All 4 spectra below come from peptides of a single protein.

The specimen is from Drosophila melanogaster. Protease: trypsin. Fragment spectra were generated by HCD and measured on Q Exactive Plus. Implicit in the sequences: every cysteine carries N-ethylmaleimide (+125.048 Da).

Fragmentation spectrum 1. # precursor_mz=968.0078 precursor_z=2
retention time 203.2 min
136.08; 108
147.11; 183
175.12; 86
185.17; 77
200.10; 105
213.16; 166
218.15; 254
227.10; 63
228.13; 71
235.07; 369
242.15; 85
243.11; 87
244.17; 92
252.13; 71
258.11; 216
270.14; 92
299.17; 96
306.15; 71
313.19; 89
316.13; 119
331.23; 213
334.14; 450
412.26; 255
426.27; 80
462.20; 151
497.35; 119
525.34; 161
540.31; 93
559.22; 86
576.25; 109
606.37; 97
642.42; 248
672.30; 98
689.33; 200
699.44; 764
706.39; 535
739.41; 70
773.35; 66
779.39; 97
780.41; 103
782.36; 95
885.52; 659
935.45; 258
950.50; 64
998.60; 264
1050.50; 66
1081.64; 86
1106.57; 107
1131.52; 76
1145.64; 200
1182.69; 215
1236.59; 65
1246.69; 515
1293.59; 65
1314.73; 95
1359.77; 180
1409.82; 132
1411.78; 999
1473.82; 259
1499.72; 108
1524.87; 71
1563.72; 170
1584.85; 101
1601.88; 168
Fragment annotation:
| m/z | ion |
|---|---|
| 147.11 | y1 |
| 218.15 | y2 |
| 228.13 | internal VQ |
| 235.07 | b2 |
| 243.11 | internal QN |
| 270.14 | b3-64 |
| 306.15 | a3 |
| 316.13 | b3-18 |
| 331.23 | y3 |
| 334.14 | b3 |
| 462.20 | b4 |
| 559.22 | b5-17 |
| 576.25 | b5 |
| 642.42 | y6 |
| 672.30 | b6-17 |
| 689.33 | b6 |
| 699.44 | y7 |
| 773.35 | b7-17 |
| 885.52 | y8 |
| 998.60 | y9 |
| 1050.50 | b9 |
| 1081.64 | y10-64 |
| 1145.64 | y10 |
| 1182.69 | y11-64 |
| 1236.59 | b10 |
| 1246.69 | y11 |
| 1293.59 | b11 |
| 1359.77 | y12 |
| 1409.82 | y13-64 |
| 1473.82 | y13 |
| 1584.85 | y14-17 |
| 1601.88 | y14 |
Shortlist: {"M[Oxidation]SVQNLTM[Oxidation]IWGPTLLAK": "99%"}

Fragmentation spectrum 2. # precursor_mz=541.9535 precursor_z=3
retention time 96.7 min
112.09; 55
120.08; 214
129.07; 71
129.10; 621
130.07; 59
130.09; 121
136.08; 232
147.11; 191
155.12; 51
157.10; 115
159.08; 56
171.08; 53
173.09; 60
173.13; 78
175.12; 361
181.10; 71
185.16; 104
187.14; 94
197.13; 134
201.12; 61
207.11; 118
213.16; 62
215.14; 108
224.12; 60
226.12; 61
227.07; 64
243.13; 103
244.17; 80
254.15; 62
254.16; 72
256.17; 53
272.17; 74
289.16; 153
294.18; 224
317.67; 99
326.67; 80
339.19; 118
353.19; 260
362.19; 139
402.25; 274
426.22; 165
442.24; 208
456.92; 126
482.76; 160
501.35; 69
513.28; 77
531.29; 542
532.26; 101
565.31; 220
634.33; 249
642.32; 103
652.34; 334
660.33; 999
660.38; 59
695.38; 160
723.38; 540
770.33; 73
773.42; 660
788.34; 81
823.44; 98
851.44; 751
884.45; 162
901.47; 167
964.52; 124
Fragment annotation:
| m/z | ion |
|---|---|
| 112.09 | Imm-R-17 |
| 159.08 | internal SA |
| 175.12 | y1 |
| 197.13 | internal PV |
| 215.14 | internal LE-28 |
| 243.13 | internal LE |
| 254.16 | b2 |
| 289.16 | y2 |
| 294.18 | internal PPV |
| 317.67 | b6-18(2+) |
| 326.67 | b6(2+) |
| 353.19 | b7-18(2+) |
| 362.19 | b7(2+) |
| 402.25 | y3 |
| 426.22 | b8(2+) |
| 442.24 | y7-18(2+) |
| 482.76 | b9(2+) |
| 513.28 | y4-18 |
| 531.29 | y4 |
| 565.31 | b5 |
| 634.33 | b6-18 |
| 642.32 | y5-18 |
| 652.34 | b6 |
| 660.33 | y5 |
| 695.38 | a7 |
| 723.38 | b7 |
| 773.42 | y6 |
| 823.44 | a8 |
| 851.44 | b8 |
| 884.45 | y7-17 |
| 901.47 | y7 |
| 964.52 | b9 |
Shortlist: {"RPPVDSAQLEELNR": "99%"}

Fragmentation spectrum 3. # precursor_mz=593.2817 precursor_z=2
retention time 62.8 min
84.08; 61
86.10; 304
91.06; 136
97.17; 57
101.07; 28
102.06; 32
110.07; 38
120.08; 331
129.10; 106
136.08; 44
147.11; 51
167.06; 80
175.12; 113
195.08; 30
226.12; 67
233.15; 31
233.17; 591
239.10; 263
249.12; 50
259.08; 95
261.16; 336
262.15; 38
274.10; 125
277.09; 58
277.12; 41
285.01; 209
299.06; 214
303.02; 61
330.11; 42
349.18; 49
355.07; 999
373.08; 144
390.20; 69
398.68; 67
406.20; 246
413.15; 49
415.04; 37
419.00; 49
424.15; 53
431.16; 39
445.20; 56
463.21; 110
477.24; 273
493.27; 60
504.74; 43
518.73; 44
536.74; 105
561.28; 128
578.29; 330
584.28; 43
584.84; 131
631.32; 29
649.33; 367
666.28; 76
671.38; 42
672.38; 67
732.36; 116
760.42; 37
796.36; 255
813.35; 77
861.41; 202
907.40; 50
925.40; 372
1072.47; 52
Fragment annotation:
| m/z | ion |
|---|---|
| 86.10 | Imm-L/I |
| 102.06 | Imm-E |
| 120.08 | Imm-F |
| 175.12 | y1 |
| 233.17 | a2 |
| 249.12 | internal FE-28 |
| 259.08 | internal EM[Oxidation]-18 |
| 261.16 | b2 |
| 262.15 | y2 |
| 277.09 | internal EM[Oxidation] |
| 277.12 | internal FE |
| 349.18 | y3 |
| 390.20 | b3 |
| 398.68 | y8(2+) |
| 406.20 | y4 |
| 424.15 | internal FEM[Oxidation] |
| 463.21 | y9(2+) |
| 477.24 | y5 |
| 504.74 | y10-64(2+) |
| 536.74 | y10(2+) |
| 561.28 | precursor-64(2+) |
| 578.29 | y6 |
| 584.28 | precursor-18(2+) |
| 631.32 | y7-18 |
| 649.33 | y7 |
| 732.36 | y8-64 |
| 796.36 | y8 |
| 861.41 | y9-64 |
| 907.40 | y9-18 |
| 925.40 | y9 |
| 1072.47 | y10 |
Shortlist: {"LFEM[Oxidation]ATAGSSR": "99%"}

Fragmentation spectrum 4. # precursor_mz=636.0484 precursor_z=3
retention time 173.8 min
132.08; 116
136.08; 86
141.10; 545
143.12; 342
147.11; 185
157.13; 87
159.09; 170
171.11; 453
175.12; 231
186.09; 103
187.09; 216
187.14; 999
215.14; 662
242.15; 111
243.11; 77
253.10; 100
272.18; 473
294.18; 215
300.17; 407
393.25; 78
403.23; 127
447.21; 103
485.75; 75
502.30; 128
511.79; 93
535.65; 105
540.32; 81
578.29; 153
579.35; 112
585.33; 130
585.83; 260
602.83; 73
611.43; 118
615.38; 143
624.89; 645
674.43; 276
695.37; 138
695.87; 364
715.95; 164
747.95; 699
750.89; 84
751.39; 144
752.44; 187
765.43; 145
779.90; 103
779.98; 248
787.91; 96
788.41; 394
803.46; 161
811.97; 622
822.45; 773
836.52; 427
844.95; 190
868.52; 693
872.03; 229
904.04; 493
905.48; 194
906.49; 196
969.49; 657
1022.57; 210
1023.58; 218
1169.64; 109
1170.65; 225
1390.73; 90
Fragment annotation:
| m/z | ion |
|---|---|
| 143.12 | a2 |
| 171.11 | b2 |
| 175.12 | y1 |
| 579.35 | y15(3+) |
| 611.43 | y5 |
| 624.89 | y11(2+) |
| 674.43 | y12(2+) |
| 715.95 | y13-64(2+) |
| 747.95 | y13(2+) |
| 779.98 | y14-64(2+) |
| 803.46 | y14-17(2+) |
| 811.97 | y14(2+) |
| 836.52 | y15-64(2+) |
| 868.52 | y15(2+) |
| 872.03 | y16-64(2+) |
| 904.04 | y16(2+) |
Shortlist: {"VALQM[Oxidation]VPRPSLSPLLIR": "99%"}
Probable co-eluting peptide: TLIGQGYFGNVHLVVER/3 at m/z 634.68, with b2 215.14, y3 403.23, y4 502.30, y5 615.38, y6 752.44, y9 1022.57, y10 1169.64

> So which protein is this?
Rho GTPase activating protein at 15B, isoform C (RhoGAP15B, Q9VX92).